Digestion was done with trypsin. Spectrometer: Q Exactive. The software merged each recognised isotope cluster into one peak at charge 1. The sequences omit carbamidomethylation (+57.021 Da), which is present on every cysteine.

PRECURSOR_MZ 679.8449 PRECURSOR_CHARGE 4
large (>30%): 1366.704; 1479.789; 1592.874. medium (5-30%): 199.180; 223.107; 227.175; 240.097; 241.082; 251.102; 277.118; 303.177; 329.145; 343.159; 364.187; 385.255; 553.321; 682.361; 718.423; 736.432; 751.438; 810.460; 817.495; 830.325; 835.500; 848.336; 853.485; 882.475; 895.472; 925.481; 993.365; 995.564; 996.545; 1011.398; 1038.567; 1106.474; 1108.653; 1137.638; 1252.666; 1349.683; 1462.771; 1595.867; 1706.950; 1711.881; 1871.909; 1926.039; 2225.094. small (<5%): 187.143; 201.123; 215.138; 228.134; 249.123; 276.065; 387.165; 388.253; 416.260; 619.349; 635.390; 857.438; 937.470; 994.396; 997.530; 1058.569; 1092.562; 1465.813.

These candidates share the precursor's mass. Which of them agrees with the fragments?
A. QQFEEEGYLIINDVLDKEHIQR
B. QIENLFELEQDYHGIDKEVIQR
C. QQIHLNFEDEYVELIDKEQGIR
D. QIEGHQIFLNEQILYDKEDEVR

A. The matched b and y ions number 17 for A, 2 for B, 2 for C and 0 for D.

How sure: 0.99
What each peak is: y12 at 1479.789; y13 at 1592.874; y11 at 1366.704; y8 at 1038.567; y7 at 925.481; y10 at 1252.666; y6 at 810.460; y14^2 at 853.485; b7 at 848.336; b7-H2O at 830.325; y4 at 553.321; b8 at 1011.398; y16 at 1926.039; y9 at 1137.638; int. LI-CO at 199.180; y5 at 682.361; b2-NH3 at 240.097; y12-NH3 at 1462.771; int. FE at 277.118; int. IND at 343.159; int. LI at 227.175; b9-H2O at 1106.474; y11-NH3 at 1349.683; y2 at 303.177; int. NDV at 329.145; y18^2 at 1092.562; b3-NH3 at 387.165; int. IN at 228.134; y3 at 416.260; int. FE-CO at 249.123